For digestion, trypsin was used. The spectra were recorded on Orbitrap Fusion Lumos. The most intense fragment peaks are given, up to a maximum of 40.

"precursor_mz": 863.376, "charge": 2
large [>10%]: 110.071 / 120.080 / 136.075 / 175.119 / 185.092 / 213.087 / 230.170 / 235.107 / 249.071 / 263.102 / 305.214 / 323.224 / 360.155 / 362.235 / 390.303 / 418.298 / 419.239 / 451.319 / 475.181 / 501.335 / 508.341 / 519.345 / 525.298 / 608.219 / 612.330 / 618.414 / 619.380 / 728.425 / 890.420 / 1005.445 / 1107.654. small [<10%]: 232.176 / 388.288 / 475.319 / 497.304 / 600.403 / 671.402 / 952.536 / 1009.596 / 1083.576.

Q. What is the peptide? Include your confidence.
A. [+304.2071]-GYSYDDIPDFDD
Confidence: 99%
Lower-ranked matches: none

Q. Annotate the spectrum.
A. imm. F = 120.080, imm. Y = 136.075, y2 = 249.071, whole tag = 305.214, internal PDF = 360.155, b1 = 362.235, internal PDFD = 475.181, a2 = 497.304, b2 = 525.298, y5 = 608.219, b3 = 612.330, b5 = 890.420, b6 = 1005.445
Likely also present: [+304.2071]-LTVPPALGYGK[+304.2071] (2+), giving y1 = 451.319, y2 = 508.341, b2 = 519.345, b3 = 618.414, y3 = 671.402, y4 = 728.425, y7 = 1009.596